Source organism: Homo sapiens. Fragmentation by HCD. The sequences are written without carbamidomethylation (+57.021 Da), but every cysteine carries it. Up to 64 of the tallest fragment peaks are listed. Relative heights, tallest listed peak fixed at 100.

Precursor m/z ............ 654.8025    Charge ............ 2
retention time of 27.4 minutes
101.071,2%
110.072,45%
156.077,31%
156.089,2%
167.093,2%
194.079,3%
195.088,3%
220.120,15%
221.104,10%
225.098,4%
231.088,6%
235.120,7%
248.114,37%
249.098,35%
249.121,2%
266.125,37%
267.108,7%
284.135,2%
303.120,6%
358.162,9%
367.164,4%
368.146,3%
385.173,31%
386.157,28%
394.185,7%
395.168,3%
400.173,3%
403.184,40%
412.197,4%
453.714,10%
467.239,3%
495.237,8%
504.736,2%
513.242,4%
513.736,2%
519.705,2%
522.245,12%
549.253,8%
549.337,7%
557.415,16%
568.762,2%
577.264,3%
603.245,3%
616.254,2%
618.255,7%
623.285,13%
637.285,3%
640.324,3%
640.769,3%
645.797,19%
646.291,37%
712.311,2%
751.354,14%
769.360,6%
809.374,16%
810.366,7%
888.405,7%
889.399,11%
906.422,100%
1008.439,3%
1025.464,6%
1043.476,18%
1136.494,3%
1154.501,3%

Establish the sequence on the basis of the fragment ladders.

From precursor m/z 654.8025 and charge 2+, the neutral mass comes to 1307.590 Da.

Beginning at water plus a proton (19.018), read the y ions from the C-terminus:
y1 156.077: +137.059 = H
y2 284.135: +128.058 = Q
y3 412.197: +128.062 = Q
y4 549.253: +137.056 = H
y5 712.311: +163.058 = Y
y6 809.374: +97.063 = P
y7 906.422: +97.048 = P
y8 1043.476: +137.054 = H
Last y ion to whole peptide (MH+): 265.12 = a gap that may be H + Q (this step gives no order)

b series, N-terminal end first, starting from the mass of a proton (1.007):
b2 266.125: +265.118 = a gap that may be H + Q (this step gives no order)
b3 403.184: +137.059 = H
b(n) 1025.464: +622.280 = unidentified residues
What remains between the final b ion and the whole peptide (MH+, less water)? 265.12 = a gap that may be H + Q (this step gives no order)

These steps get as far as <gap 265.118>HPPYHQQH, leaving the gaps open.

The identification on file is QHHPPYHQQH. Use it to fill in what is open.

265.118 Da is QH, whose residues add up to 265.117.
Peptide mass: 1307.591 Da (calculated).

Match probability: 99%
Matched peaks: 156.077 is y1, 284.135 is y2, 412.197 is y3, 549.253 is y4, 712.311 is y5, 809.374 is y6, 906.422 is y7, 453.714 is y7^2+, 1043.476 is y8, 522.245 is y8^2+, 266.125 is b2, 403.184 is b3, 1025.464 is b8, 513.242 is b8^2+, 577.264 is b9^2+, 267.108 is y2-17, 394.185 is y3-18, 395.168 is y3-17, 889.399 is y7-17, 513.736 is y8-17^2+, 248.114 is b2-18, 249.098 is b2-17, 385.173 is b3-18, 386.157 is b3-17, 1008.439 is b8-17, 1136.494 is b9-17, 568.762 is b9-17^2+, 101.071 is a1, 645.797 is parent-18^2+, 646.291 is parent-17^2+, 235.120 is int HP, 495.237 is int HPPY, 751.354 is int PPYHQQ, 110.072 is imm H, 249.121 is b2-18 13C